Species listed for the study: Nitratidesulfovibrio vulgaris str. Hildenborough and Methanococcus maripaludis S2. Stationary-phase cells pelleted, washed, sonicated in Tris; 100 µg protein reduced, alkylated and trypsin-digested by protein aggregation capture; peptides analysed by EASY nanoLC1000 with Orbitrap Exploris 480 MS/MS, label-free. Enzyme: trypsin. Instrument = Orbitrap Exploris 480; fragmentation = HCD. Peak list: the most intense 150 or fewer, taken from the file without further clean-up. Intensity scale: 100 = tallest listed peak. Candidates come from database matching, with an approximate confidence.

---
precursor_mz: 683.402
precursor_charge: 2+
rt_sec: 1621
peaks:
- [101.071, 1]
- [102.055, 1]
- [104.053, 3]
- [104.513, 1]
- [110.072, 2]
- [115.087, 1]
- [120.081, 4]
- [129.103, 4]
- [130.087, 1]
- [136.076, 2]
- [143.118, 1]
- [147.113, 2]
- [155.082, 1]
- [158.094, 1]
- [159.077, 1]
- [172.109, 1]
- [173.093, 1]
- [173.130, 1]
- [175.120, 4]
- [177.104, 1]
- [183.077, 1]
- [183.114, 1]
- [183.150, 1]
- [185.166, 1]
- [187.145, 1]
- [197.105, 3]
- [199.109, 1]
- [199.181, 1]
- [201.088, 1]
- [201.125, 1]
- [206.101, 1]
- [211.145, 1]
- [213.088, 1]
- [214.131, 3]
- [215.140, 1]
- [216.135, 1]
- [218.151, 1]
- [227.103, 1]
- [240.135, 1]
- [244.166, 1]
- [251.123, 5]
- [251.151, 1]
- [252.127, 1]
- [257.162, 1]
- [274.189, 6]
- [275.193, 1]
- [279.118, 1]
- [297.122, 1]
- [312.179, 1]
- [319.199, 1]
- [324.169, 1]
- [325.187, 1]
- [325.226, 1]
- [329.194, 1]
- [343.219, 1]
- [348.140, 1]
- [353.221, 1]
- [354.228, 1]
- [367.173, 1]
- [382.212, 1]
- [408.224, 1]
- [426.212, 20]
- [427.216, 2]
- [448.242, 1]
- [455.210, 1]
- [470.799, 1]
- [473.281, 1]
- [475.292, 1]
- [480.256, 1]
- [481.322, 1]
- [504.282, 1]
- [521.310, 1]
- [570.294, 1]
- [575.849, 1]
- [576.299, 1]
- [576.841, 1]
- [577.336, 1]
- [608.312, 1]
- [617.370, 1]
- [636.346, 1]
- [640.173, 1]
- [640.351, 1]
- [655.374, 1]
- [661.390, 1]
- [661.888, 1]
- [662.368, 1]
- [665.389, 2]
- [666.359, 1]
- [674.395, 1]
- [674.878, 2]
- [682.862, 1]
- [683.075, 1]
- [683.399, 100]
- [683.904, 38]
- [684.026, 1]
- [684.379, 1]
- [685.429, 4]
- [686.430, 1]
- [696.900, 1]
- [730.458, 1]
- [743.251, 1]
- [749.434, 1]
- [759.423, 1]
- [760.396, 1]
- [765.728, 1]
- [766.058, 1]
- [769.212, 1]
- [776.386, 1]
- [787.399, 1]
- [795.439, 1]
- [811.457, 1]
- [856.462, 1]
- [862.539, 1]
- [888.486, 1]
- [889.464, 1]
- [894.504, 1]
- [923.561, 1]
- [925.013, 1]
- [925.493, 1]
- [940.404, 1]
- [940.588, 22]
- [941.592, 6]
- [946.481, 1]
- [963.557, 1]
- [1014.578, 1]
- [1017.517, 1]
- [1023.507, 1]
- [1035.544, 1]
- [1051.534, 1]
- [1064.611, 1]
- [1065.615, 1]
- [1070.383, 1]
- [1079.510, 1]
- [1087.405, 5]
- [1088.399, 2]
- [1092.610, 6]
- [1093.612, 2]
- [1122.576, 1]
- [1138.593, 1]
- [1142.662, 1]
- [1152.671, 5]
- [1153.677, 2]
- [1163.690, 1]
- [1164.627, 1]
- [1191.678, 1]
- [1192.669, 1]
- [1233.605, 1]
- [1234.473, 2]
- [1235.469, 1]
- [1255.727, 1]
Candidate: GRPDPLLLTEVR
Est. probability: 0.99
Monoisotopic mass: 1364.7776 Da
Matched intensity: 73%
Cleavages seen: 8 of 11
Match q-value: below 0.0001
From protein: Oxidoreductase, FAD/iron-sulfur cluster-binding domain protein (DVU_3071, Q726N5)
Position in protein: 773-784
Protein's organism: Nitratidesulfovibrio vulgaris
Precursor neutral mass: 1364.789 Da
Order taken from the database: G1-R2, P3-D4, P5-L6
Labelled peaks: imm(E) = 102.055, y1-NH3 = 158.094, y1 = 175.120, PL-CO internal = 183.150, LT-CO internal = 187.145, b2-NH3 = 197.105, PL internal = 211.145, PD internal = 213.088, b2 = 214.131, LT internal = 215.140, y2-NH3 = 257.162, y2 = 274.189, y2 iso1 = 275.193, b4 = 426.212, b4 iso1 = 427.216, y8^2+ = 470.799, b9-H2O^2+ = 473.281, y4 = 504.282, y10^2+ = 576.841, y5 = 617.370, b6 = 636.346, prec-H2O^2+ = 674.395, prec^2+ = 683.399, prec^2+ iso1 = 683.904, y6 = 730.458, b7 = 749.434, y8-NH3 = 923.561, y8 = 940.588, y8 iso1 = 941.592, b9 = 963.557, a10 = 1064.611, a10 iso1 = 1065.615, b10 = 1092.610, b10 iso1 = 1093.612, y10 = 1152.671, y10 iso1 = 1153.677, a11 = 1163.690, b11 = 1191.678